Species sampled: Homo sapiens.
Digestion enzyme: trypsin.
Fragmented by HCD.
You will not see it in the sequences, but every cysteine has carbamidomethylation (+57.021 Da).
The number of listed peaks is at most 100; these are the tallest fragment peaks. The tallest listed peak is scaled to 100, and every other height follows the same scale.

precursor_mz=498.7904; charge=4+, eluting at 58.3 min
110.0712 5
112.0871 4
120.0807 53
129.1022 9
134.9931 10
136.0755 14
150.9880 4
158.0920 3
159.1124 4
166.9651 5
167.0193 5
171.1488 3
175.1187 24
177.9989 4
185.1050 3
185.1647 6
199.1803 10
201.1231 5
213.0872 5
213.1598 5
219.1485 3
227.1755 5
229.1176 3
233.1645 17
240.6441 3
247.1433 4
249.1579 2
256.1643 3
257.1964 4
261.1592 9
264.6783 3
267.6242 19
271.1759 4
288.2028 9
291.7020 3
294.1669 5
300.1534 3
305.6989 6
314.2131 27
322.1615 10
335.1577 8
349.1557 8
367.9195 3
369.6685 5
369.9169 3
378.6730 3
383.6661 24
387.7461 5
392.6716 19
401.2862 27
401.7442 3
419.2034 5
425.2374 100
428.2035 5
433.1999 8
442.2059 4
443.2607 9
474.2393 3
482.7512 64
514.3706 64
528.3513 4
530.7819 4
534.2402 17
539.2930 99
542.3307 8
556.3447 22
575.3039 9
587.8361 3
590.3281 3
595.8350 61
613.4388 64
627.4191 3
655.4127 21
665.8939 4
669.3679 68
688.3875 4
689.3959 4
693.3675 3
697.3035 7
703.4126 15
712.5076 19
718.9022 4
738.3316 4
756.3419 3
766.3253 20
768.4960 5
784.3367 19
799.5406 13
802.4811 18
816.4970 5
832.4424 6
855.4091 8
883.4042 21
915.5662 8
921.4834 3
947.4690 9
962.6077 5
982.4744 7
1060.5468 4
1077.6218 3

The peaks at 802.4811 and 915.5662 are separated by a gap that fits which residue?
Subtraction gives 113.0851, which matches the residue mass of leucine or isoleucine (L/I) (113.0841).

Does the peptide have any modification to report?
No, there is none to report.

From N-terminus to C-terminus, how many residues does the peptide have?
It contains 17 residues.

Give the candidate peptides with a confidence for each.
KKADIVFLLDGSINFRR
Estimated probability: 0.99

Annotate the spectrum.
425.2374 = y7^2; 539.2930 = y9^2; 669.3679 = y11^2; 482.7512 = y8^2; 595.8350 = y10^2; 120.0807 = Imm-F; 175.1187 = y1; 556.3447 = b5; 655.4127 = b6; 802.4811 = b7; 233.1645 = int(FL-CO); 199.1803 = int(LL-CO); 575.3039 = y4-NH3; 947.4690 = y8-NH3; 261.1592 = int(FL); 129.1022 = b2^2; 443.2607 = b4; 915.5662 = b8; 832.4424 = y7-NH3; 185.1647 = int(IV-CO); 227.1755 = int(LL); 201.1231 = int(SI); 213.1598 = int(IV); 257.1964 = b2; 718.9022 = y12^2; 528.3513 = a5; 688.3875 = y5-NH3; 1060.5468 = y9-NH3; 530.7819 = y9-NH3^2; 112.0871 = Imm-R-NH3; 247.1433 = int(VF); 219.1485 = int(VF-CO); 229.1176 = int(DI); 474.2393 = y8-NH3^2; 627.4191 = a6; 158.0920 = y1-NH3; 300.1534 = int(ADI); 401.7442 = b7^2